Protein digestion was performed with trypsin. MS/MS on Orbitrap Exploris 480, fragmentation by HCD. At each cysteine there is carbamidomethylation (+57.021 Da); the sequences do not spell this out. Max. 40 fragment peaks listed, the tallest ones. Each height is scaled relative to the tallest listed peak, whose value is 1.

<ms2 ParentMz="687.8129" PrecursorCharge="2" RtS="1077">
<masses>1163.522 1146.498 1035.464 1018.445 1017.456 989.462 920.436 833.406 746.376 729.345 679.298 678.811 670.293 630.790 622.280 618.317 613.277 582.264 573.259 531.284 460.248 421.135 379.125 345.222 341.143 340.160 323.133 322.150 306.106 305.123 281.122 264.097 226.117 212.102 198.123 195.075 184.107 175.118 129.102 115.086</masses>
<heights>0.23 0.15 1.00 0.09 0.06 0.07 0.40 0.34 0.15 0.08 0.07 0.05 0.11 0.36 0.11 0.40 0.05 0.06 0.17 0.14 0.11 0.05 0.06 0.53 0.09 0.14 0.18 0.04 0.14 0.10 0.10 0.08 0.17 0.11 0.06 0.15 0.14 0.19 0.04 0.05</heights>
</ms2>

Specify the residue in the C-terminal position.
Arginine (R)

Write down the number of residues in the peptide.
Residue count: 13.

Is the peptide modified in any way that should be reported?
Yes. Present: deamidation on N4.

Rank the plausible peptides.
NPQN(deam)SSQSADGLR
Posterior probability: 99%

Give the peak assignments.
175.118 -> y1 +R, 345.222 -> y3 +GL, 460.248 -> y4 +D, 531.284 -> y5 +A, 618.317 -> y6 +S, 746.376 -> y7 +Q, 833.406 -> y8 +S, 920.436 -> y9 +S, 1035.464 -> y10 +N(deam), 1163.522 -> y11 +Q, 582.264 -> y11²⁺, 630.790 -> y12²⁺ +P, 212.102 -> b2 +NP, 340.160 -> b3 +Q, 729.345 -> y7-NH3, 1017.456 -> y10-H2O, 1018.445 -> y10-NH3, 1146.498 -> y11-NH3, 573.259 -> y11-H2O²⁺, 622.280 -> y12-NH3²⁺, 195.075 -> b2-NH3, 322.150 -> b3-H2O, 323.133 -> b3-NH3, 184.107 -> a2, 678.811 -> precursor-H2O²⁺, 679.298 -> precursor-NH3²⁺, 198.123 -> internal-PQ-CO, 226.117 -> internal-PQ, 341.143 -> internal-PQN(deam)

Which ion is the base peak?
The ion y10 accounts for m/z 1035.464: the last 10 residues (NSSQSADGLR), charge 1+.

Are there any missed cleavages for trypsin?
No.

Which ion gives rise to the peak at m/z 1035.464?
At m/z 1035.464: y10, corresponding to the last 10 residues (NSSQSADGLR), charge 1+.

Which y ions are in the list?
y1, y3, y4, y5, y6, y7, y8, y9, y10, y11 and y12.